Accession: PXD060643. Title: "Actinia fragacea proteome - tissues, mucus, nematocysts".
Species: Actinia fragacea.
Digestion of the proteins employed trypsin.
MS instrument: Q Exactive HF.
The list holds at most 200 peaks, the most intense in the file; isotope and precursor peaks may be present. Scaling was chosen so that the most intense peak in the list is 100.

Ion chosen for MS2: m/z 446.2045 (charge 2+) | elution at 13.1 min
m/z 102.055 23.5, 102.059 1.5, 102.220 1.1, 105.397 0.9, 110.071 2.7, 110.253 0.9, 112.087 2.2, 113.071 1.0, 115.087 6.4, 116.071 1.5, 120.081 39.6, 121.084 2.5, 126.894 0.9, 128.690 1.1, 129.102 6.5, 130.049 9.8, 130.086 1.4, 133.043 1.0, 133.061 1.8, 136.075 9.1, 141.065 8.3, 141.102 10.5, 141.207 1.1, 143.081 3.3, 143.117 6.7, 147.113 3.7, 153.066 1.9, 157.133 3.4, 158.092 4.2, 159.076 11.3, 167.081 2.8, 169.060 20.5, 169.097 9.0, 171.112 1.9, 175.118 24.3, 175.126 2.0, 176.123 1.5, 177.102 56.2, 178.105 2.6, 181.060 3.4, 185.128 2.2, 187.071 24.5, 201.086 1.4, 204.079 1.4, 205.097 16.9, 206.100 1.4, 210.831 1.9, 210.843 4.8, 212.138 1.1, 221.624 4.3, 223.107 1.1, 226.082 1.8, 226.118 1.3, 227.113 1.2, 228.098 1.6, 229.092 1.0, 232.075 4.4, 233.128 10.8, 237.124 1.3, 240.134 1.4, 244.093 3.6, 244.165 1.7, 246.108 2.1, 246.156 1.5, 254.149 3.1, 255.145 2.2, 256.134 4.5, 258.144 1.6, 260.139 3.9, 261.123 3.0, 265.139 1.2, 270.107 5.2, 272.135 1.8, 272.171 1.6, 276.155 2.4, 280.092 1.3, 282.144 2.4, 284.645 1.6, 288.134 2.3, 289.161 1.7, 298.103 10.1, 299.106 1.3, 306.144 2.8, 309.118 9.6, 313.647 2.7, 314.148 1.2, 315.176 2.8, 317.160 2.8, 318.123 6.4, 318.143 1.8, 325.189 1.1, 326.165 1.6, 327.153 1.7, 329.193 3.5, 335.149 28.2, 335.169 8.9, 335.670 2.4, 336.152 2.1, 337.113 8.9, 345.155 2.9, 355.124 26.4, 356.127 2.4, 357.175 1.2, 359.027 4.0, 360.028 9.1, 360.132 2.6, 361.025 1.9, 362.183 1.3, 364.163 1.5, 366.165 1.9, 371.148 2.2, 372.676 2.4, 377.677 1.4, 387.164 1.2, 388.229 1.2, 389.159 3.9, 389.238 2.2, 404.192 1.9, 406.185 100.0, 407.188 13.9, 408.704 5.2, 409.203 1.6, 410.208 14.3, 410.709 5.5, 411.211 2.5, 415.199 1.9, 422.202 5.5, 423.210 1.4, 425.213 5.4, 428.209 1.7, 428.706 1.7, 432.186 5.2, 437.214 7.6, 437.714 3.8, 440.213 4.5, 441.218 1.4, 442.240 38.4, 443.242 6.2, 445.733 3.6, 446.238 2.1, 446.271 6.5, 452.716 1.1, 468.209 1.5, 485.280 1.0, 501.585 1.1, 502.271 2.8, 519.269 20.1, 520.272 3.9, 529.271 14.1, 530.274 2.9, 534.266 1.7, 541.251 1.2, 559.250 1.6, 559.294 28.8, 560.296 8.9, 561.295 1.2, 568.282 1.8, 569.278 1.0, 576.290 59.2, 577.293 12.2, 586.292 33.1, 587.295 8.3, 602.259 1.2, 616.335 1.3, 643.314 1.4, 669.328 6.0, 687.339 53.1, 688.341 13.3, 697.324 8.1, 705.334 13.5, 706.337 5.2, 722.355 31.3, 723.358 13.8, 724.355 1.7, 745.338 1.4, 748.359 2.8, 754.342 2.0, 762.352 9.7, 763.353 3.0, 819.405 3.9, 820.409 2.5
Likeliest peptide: EGEGLAC(cam)R
Posterior probability: 0.99
Intensity explained: 37% | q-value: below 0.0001 | Source protein: Ankyrin-3-like (LOC116290152, A0A6P8H994) | Residues the ladder does not order: none
Assigned peaks:
y3: 406.185
y5: 576.290
y2: 335.149
b4-18: 355.124
b2: 187.071
y1: 175.118
a1: 102.055
b2-18: 169.060
y4: 519.269
y3 13C: 407.188
y6: 705.334
y5 13C: 577.293
a2: 159.076
b3-18: 298.103
y7: 762.352
y2-17: 318.123
y6 13C: 706.337
y1-17: 158.092
y4 13C: 520.272
y4^2: 260.139
y3-17: 389.159
internal GEG: 244.093
y7 13C: 763.353
b4-18 13C: 356.127
y7-18^2: 372.676
imm R-17: 112.087
y2 13C: 336.152
internal GEG-18: 226.082
y1 13C: 176.123
b5-18: 468.209
b3-18 13C: 299.106
internal GEGL: 357.175
imm C(cam): 133.043